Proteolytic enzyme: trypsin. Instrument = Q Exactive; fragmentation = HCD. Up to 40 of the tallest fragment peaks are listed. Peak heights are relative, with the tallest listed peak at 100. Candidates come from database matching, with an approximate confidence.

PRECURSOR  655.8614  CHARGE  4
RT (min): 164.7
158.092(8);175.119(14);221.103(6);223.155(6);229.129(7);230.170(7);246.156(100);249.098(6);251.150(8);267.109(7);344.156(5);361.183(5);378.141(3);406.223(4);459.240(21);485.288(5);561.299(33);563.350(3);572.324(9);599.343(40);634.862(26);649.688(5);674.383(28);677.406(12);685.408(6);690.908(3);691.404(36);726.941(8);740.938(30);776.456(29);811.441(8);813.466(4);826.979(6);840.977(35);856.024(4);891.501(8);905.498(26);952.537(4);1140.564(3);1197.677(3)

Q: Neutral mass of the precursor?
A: 2619.416 Da, obtained as 4 × (m/z − 1.00728).

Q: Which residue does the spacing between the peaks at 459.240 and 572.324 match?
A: The observed gap, 113.084, agrees with the residue mass of leucine or isoleucine (L/I), 113.084.

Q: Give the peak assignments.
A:
* 175.119 = y1
* 246.156 = y2
* 361.183 = y3
* 561.299 = y5
* 674.383 = y6
* 811.441 = y7
* 406.223 = y7(2+)
* 1140.564 = y10
* 459.240 = b2
* 572.324 = b3
* 685.408 = b4
* 813.466 = b5
* 485.288 = b6(2+)
* 1197.677 = b8
* 599.343 = b8(2+)
* 634.862 = b9(2+)
* 691.404 = b10(2+)
* 740.938 = b11(2+)
* 776.456 = b12(2+)
* 840.977 = b13(2+)
* 905.498 = b14(2+)
* 649.688 = b15(3+)
* 158.092 = y1-NH3
* 229.129 = y2-NH3
* 344.156 = y3-NH3
* 952.537 = b6-NH3
* 223.155 = internal-HL-CO
* 249.098 = internal-EH-H2O
* 251.150 = internal-HL
* 267.109 = internal-EH
* 230.170 = tag ion

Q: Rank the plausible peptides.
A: [TMT6plex]-NDLLQRLDALVAEEHLTVDAR [confident]